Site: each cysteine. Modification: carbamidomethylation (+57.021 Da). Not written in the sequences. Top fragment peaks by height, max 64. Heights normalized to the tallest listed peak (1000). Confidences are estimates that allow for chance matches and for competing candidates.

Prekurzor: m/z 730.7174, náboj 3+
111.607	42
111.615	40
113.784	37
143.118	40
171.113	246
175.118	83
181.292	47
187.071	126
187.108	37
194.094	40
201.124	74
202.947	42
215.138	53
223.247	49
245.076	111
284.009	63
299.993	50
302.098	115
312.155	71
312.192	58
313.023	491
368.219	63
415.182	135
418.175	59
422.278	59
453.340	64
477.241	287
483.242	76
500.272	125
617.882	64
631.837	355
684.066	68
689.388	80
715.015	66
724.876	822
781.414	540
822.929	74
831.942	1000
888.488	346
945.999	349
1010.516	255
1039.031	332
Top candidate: LGEDITLWGMELGLLSMRR [firm]
PTMs: none; Elemental formula: C96H160N26O28S2; Error: -1.5 ppm; Matched intensity: 71%; Backbone bonds with an ion: 9 of 18; Protein match: Inactive peptidyl-prolyl cis-trans isomerase FKBP6 (FKBP6, O75344); Protein positions: 86-104; Species: Homo sapiens; Measured neutral mass: 2189.130 Da; Stretches of unproven order: G9-R18
Peak labels: 143.118 -> a2; 171.113 -> b2; 175.118 -> y1; 187.071 -> internal GE; 201.124 -> internal LS; 215.138 -> internal IT; 245.076 -> internal ED; 302.098 -> internal GED; 415.182 -> b4; 631.837 -> y11^2+; 724.876 -> y12^2+; 781.414 -> y13^2+; 822.929 -> y14-H2O^2+; 831.942 -> y14^2+; 888.488 -> y15^2+; 945.999 -> y16^2+; 1010.516 -> y17^2+; 1039.031 -> y18^2+

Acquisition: Derived from Homo sapiens. Enzymatic digestion was performed using trypsin. Fragmentation technique: HCD.